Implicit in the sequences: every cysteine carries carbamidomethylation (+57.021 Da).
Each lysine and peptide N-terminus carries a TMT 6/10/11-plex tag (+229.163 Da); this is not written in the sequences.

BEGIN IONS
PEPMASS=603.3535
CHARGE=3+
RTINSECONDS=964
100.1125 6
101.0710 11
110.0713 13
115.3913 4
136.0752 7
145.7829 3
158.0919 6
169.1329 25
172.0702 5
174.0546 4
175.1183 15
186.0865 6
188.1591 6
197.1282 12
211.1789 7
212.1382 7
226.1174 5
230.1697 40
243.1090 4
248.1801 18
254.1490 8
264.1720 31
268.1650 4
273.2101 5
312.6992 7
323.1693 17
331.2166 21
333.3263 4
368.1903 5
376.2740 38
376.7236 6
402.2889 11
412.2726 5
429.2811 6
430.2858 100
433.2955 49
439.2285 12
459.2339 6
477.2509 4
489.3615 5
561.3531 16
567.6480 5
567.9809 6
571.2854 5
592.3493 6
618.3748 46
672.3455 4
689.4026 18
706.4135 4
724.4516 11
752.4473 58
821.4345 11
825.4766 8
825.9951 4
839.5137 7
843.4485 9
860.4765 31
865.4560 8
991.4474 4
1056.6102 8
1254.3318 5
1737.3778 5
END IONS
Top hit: TVPPQPVGNAGQGK - confident, 99%
PTMs: only the fixed ones
Mass error: +1.6 ppm
Matched intensity: 66%
Backbone bonds with an ion: 8 of 13
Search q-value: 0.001
Order taken from the database: P3-Q5, P6-V7, G8-A10
Assignments:
| m/z | ion |
|---|---|
| 376.2740 | y1 |
| 433.2955 | y2 |
| 561.3531 | y3 |
| 618.3748 | y4 |
| 860.4765 | y7 |
| 331.2166 | b1 |
| 430.2858 | b2 |
| 752.4473 | b5 |
| 843.4485 | y7-NH3 |
| 412.2726 | b2-H2O |
| 402.2889 | a2 |
| 724.4516 | a5 |
| 158.0919 | int(NA-CO) |
| 169.1329 | int(VP-CO) |
| 172.0702 | int(GN) |
| 186.0865 | int(NA) |
| 197.1282 | int(VP) |
| 226.1174 | int(PQ) |
| 243.1090 | int(GNA) |
| 254.1490 | int(PVG) |
| 323.1693 | int(PPQ) |
| 368.1903 | int(PVGN) |
| 439.2285 | int(PVGNA) |
| 101.0710 | immonium Q |
| 230.1697 | cleaved tag |

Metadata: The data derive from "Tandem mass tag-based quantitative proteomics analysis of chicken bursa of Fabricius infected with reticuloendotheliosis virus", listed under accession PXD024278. Sample origin: Gallus gallus. The study examines how reticuloendotheliosis virus infection changes the proteome of the chicken bursa of Fabricius over time. Uninfected control chickens were compared with chickens 7, 14, 21 and 28 days after intraperitoneal infection, three chickens per group, using TMT labelling with all groups pooled in each multiplexed set. Protein cleavage by trypsin. Instrument = Q Exactive Plus; fragmentation = HCD.